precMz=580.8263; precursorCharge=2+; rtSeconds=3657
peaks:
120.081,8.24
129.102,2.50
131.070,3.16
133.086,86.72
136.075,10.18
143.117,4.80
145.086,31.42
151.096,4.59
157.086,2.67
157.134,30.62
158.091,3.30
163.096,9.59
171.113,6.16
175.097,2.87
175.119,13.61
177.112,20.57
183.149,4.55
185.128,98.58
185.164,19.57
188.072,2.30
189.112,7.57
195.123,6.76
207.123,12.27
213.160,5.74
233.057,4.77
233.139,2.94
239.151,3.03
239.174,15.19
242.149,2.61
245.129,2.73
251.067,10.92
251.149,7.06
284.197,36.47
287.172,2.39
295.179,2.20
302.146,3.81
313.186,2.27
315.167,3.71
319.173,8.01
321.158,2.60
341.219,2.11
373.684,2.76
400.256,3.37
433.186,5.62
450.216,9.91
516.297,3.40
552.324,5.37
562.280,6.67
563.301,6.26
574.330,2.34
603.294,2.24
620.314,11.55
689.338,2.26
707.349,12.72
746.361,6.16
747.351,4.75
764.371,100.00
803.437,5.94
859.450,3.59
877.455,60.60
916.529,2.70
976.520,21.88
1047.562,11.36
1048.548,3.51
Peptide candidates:
- IAVLGSGIMGSR - 0.99
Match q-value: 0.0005; From protein: 3-hydroxyacyl-CoA dehydrogenase (GCM10007049_11080, A0A918PRJ7)
Assigned peaks: AV-CO internal at 143.117, a2 at 157.134, y1-NH3 at 158.091, AV internal at 171.113, y1 at 175.119, b2 at 185.128, VL-CO internal at 185.164, VL internal at 213.160, b3 at 284.197, y3-NH3 at 302.146, LGSG internal at 315.167, y3 at 319.173, AVLG internal at 341.219, y8-H2O 2+ at 373.684, y4-NH3 at 433.186, y4 at 450.216, y5 at 563.301, y6-NH3 at 603.294, y6 at 620.314, y7-H2O at 689.338, y7 at 707.349, y8-H2O at 746.361, y8-NH3 at 747.351, y8 at 764.371, y9-H2O at 859.450, y9 at 877.455, y10 at 976.520, y11 at 1047.562

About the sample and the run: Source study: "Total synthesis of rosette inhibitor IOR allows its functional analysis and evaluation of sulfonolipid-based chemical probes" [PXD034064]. Digestion was done with trypsin.